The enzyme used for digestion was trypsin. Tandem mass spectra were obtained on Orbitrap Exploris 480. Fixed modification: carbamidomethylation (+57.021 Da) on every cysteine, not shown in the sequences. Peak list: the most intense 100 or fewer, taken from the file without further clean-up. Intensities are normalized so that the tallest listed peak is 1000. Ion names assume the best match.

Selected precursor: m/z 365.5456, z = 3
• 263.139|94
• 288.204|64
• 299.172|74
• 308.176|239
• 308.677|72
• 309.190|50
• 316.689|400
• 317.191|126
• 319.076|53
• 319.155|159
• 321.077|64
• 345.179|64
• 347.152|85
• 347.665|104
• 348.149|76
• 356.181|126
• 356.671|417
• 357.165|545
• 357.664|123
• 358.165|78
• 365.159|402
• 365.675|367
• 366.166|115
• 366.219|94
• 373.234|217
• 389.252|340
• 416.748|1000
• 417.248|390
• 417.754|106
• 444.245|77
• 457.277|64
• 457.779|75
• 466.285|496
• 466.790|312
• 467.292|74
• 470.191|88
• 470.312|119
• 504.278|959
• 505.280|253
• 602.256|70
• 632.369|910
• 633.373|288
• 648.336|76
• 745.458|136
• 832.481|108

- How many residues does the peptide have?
  9 residues in total.

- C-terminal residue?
  Arginine (R).

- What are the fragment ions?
  y2+ = 288.204 | y3+ = 389.252 | y4+ = 504.278 | y5+ = 632.369 | y5++ = 316.689 | y6+ = 745.458 | y6++ = 373.234 | y7+ = 832.481 | y7++ = 416.748 | y8++ = 466.285 | b2+ = 263.139 | y5-NH3++ = 308.176 | y8-H2O++ = 457.277 | b6-NH3++ = 345.179 | SLKD internal = 444.245 | y5-NH3++ 13C = 308.677 | y5++ 13C = 317.191 | y7++ 13C = 417.248 | y7++ 13C2 = 417.754 | y8-H2O++ 13C = 457.779 | y8++ 13C = 466.790 | y8++ 13C2 = 467.292 | y4+ 13C = 505.280 | y5+ 13C = 633.373

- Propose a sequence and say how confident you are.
  YVSLKDTIR
How sure: secure
Other contenders: nothing close

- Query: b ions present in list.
  b2.

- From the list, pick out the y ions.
  y2, y3, y4, y5, y6, y7 and y8.